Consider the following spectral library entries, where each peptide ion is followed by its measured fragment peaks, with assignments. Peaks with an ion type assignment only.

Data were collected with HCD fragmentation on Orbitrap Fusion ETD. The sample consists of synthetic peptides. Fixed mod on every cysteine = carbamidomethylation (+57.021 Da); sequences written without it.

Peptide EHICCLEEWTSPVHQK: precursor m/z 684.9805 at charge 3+
159.091 : 100 "imm. W"
796.434 : 72 "y(7)"
608.350 : 68 "y(5)"
695.382 : 67 "y(6)"
1071.420 : 53 "b(8)"
412.229 : 42 "y(3)"
700.252 : 33 "b(5)"
813.335 : 33 "b(6)"
942.378 : 31 "b(7)"
267.108 : 31 "b(2)"
982.514 : 25 "y(8)"
249.097 : 25 "b(2)-H2O"
380.193 : 23 "b(3)"
102.055 : 19 "a(1)"
1111.553 : 17 "y(9)"
1053.412 : 17 "b(8)-H2O"
304.678 : 17 "y(5)^2"
924.363 : 14 "b(7)-H2O"
348.195 : 12 "y(6)^2"
682.239 : 11 "b(5)-H2O"
110.071 : 11 "imm. H"
275.171 : 11 "y(2)"
540.224 : 11 "b(4)"
266.123 : 10 "HQ internal"
259.092 : 10 "EE internal"
434.151 : 10 "ICC internal"
258.143 : 9 "y(2)-NH3"
483.249 : 9 "y(8)-NH3^2"
362.182 : 8 "b(3)-H2O"
334.188 : 7 "PVH internal"
511.301 : 7 "y(4)"
522.214 : 7 "b(4)-H2O"
407.174 : 7 "b(6)^2"
257.161 : 7 "y(2)-H2O"
795.328 : 6 "b(6)-H2O"
785.346 : 6 "a(6)"
398.719 : 6 "y(7)^2"
547.273 : 6 "y(9)-H2O^2"
1240.578 : 6 "y(10)"
288.133 : 6 "WT internal"
241.082 : 6 "EE-H2O internal"
147.113 : 5 "y(1)"
421.218 : 5 "SPVH internal"
837.382 : 5 "y(13)^2"
1043.423 : 5 "a(8)"
1093.541 : 5 "y(9)-H2O"
964.496 : 5 "y(8)-H2O"
678.979 : 5 "precursor-H2O^3"
677.373 : 5 "y(6)-H2O"
321.067 : 5 "CC internal"
563.195 : 3 "CCLE internal"
274.121 : 3 "IC internal"
893.907 : 3 "y(14)^2"
243.135 : 3 "LE internal"
1094.528 : 3 "y(9)-NH3"
591.331 : 3 "y(5)-NH3"
672.262 : 3 "a(5)"
462.245 : 3 "PVHQ internal"
129.102 : 3 "y(1)-H2O"
270.124 : 3 "WT-H2O internal"
491.758 : 3 "y(8)^2"
260.138 : 2 "WT-CO internal"
239.115 : 2 "a(2)"
953.430 : 2 "y(15)-H2O^2"
298.118 : 2 "EW-H2O internal"
372.180 : 2 "LEE internal"
316.128 : 2 "EW internal"
133.042 : 2 "imm. C(cam)"
953.919 : 2 "b(15)^2"
394.221 : 2 "y(3)-H2O"
Est. probability: 99%

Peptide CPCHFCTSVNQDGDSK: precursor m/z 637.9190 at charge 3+
763.320 : 100 "y(7)"
516.676 : 55 "b(8)-H2O^2"
521.220 : 43 "y(5)"
234.144 : 42 "y(2)"
632.245 : 38 "b(10)^2"
133.043 : 28 "a(1)"
702.249 : 27 "b(5)"
949.415 : 26 "y(9)"
555.175 : 25 "b(4)"
862.394 : 24 "y(8)"
406.194 : 23 "y(4)"
431.644 : 23 "b(6)^2"
649.280 : 21 "y(6)"
129.102 : 21 "y(1)-H2O"
1032.359 : 21 "b(8)-H2O"
147.112 : 20 "y(1)"
473.161 : 17 "b(7)-H2O^2"
746.292 : 16 "y(7)-NH3"
351.629 : 16 "b(5)^2"
120.081 : 14 "imm. F"
876.358 : 13 "y(15)^2"
110.071 : 8 "imm. H"
1149.433 : 8 "b(9)"
382.165 : 7 "y(7)^2"
422.641 : 6 "b(6)-H2O^2"
963.336 : 6 "b(7)"
482.164 : 6 "b(7)^2"
1131.430 : 6 "b(9)-H2O"
216.134 : 5 "y(2)-H2O"
747.823 : 5 "y(13)^2"
243.109 : 5 "NQ internal"
525.688 : 5 "b(8)^2"
Est. probability: 99%

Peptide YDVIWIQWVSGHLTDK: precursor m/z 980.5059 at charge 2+
378.165 : 100 "b(3)"
279.096 : 62 "b(2)"
1042.526 : 53 "y(9)"
757.384 : 46 "y(7)"
1283.673 : 44 "y(11)"
1469.745 : 42 "y(12)"
1170.588 : 41 "y(10)"
1153.565 : 41 "y(10)-NH3"
677.328 : 31 "b(5)"
856.449 : 30 "y(8)"
300.169 : 30 "IW internal"
491.248 : 26 "b(4)"
670.350 : 22 "y(6)"
272.176 : 21 "IW-CO internal"
463.253 : 19 "a(4)"
649.336 : 17 "a(5)"
363.188 : 15 "y(3)"
159.091 : 8 "imm. W"
428.229 : 8 "WIQ internal"
476.269 : 8 "y(4)"
136.076 : 7 "imm. Y"
613.325 : 7 "y(5)"
790.409 : 7 "b(6)"
514.265 : 6 "DVIW internal"
328.184 : 5 "DVI internal"
1024.513 : 5 "y(9)-H2O"
1025.500 : 5 "y(9)-NH3"
399.236 : 5 "VIW internal"
857.441 : 5 "y(8) 13C"
262.141 : 4 "y(2)"
129.102 : 3 "y(1)-H2O"
110.071 : 3 "imm. H"
Est. probability: 99%

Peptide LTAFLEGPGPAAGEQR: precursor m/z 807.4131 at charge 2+
939.462 : 100 "y(10)"
882.441 : 69 "y(9)"
1068.505 : 60 "y(11)"
268.165 : 27 "b(3)-H2O"
1181.589 : 27 "y(12)"
728.366 : 18 "y(7)"
433.244 : 17 "b(4)"
405.248 : 15 "a(4)"
320.160 : 13 "TAF internal"
197.128 : 12 "b(2)-H2O"
489.241 : 12 "y(4)"
303.177 : 9 "y(2)"
1050.491 : 9 "y(11)-H2O"
785.390 : 8 "y(8)"
560.278 : 8 "y(5)"
470.235 : 7 "y(10)^2"
286.176 : 7 "b(3)"
1328.653 : 7 "y(13)"
120.081 : 6 "imm. F"
219.113 : 6 "AF internal"
332.198 : 6 "AFL internal"
261.160 : 6 "FL internal"
415.231 : 6 "b(4)-H2O"
441.723 : 5 "y(9)^2"
518.333 : 5 "a(5)"
1399.692 : 5 "y(14)"
233.164 : 5 "FL-CO internal"
798.412 : 5 "precursor-H2O^2"
215.138 : 4 "b(2)"
243.134 : 4 "LE internal"
240.134 : 4 "PAA internal"
187.144 : 4 "a(2)"
921.452 : 4 "y(10)-H2O"
390.202 : 3 "FLE internal"
191.117 : 3 "AF-CO internal"
591.301 : 3 "y(12)^2"
175.119 : 3 "y(1)"
461.237 : 3 "AFLE internal"
528.313 : 3 "b(5)-H2O"
657.357 : 3 "b(6)-H2O"
300.155 : 3 "LEG internal"
546.328 : 3 "b(5)"
732.391 : 3 "b(7)"
302.150 : 2 "TAF-H2O internal"
675.367 : 2 "b(6)"
173.091 : 2 "TA internal"
397.208 : 1 "LEGP internal"
631.318 : 1 "y(6)"
451.228 : 1 "PGPAAG internal"
714.380 : 1 "b(7)-H2O"
Est. probability: 90%

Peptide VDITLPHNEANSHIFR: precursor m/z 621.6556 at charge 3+
661.322 : 100 "y(11)^2"
612.796 : 25 "y(10)^2"
882.442 : 20 "y(15)^2"
768.388 : 17 "y(13)^2"
824.929 : 15 "y(14)^2"
1087.524 : 15 "y(9)"
717.864 : 11 "y(12)^2"
215.103 : 11 "b(2)"
235.119 : 10 "PH internal"
411.223 : 10 "b(4)-H2O"
652.318 : 9 "y(11)-H2O^2"
1321.638 : 9 "y(11)"
652.811 : 9 "y(11)-NH3^2"
844.445 : 6 "y(7)"
429.232 : 6 "b(4)"
187.107 : 6 "a(2)"
312.155 : 6 "DIT-H2O internal"
773.396 : 6 "y(6)"
973.476 : 6 "y(8)"
330.162 : 5 "DIT internal"
215.138 : 5 "IT internal"
550.289 : 4 "y(14)^3"
187.144 : 4 "IT-CO internal"
197.128 : 4 "IT-H2O internal"
328.187 : 4 "b(3)"
759.874 : 4 "y(13)-NH3^2"
120.080 : 4 "imm. F"
659.358 : 3 "y(5)"
110.071 : 3 "imm. H"
572.326 : 3 "y(4)"
201.122 : 3 "DI-CO internal"
322.184 : 3 "y(2)"
1224.585 : 3 "y(10)"
435.271 : 2 "y(3)"
873.927 : 2 "y(15)-NH3^2"
175.118 : 1 "y(1)"
544.265 : 1 "y(9)^2"
816.420 : 1 "y(14)-NH3^2"
229.118 : 1 "DI internal"
524.302 : 1 "b(5)-H2O"
588.638 : 1 "y(15)^3"
349.160 : 1 "PHN internal"
478.205 : 1 "PHNE internal"
663.283 : 1 "PHNEAN internal"
615.646 : 1 "precursor-H2O^3"
Est. probability: 99%

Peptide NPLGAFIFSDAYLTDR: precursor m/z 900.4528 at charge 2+
1087.503 : 100 "y(9)"
1475.714 : 65 "y(13)"
1200.590 : 56 "y(10)"
1347.659 : 52 "y(11)"
738.376 : 51 "y(6)"
940.435 : 47 "y(8)"
308.159 : 45 "b(3)-NH3"
325.186 : 44 "b(3)"
436.218 : 40 "b(5)-NH3"
365.182 : 36 "b(4)-NH3"
212.103 : 32 "b(2)"
307.176 : 30 "b(3)-H2O"
453.246 : 28 "b(5)"
175.119 : 28 "y(1)"
600.306 : 26 "b(6)"
1418.689 : 24 "y(12)"
382.209 : 22 "b(4)"
853.409 : 17 "y(7)"
391.193 : 15 "y(3)"
583.286 : 14 "b(6)-NH3"
504.274 : 13 "y(4)"
120.081 : 13 "imm. F"
667.340 : 13 "y(5)"
713.392 : 12 "b(7)"
339.202 : 12 "PLGA internal"
268.166 : 12 "PLG internal"
184.108 : 12 "a(2)"
183.150 : 11 "PL-CO internal"
486.272 : 10 "y(4)-H2O"
195.075 : 10 "b(2)-NH3"
572.317 : 10 "a(6)"
425.248 : 9 "a(5)"
211.143 : 9 "PL internal"
843.432 : 8 "y(15)^2"
242.150 : 7 "LGA internal"
408.224 : 7 "FIF internal"
696.365 : 6 "b(7)-NH3"
290.145 : 6 "y(2)"
276.133 : 6 "GAF internal"
1588.778 : 5 "y(14)"
599.356 : 5 "PLGAFI internal"
584.300 : 5 "b(6)-NH3 13C"
389.219 : 3 "LGAF internal"
261.160 : 3 "FI internal"
233.164 : 3 "FI-CO internal"
495.256 : 3 "FIFS internal"
1182.567 : 2 "y(10)-H2O"
1458.688 : 2 "y(13)-NH3"
171.111 : 2 "LG internal"
354.212 : 2 "a(4)"
435.227 : 2 "b(5)-H2O"
Est. probability: 99%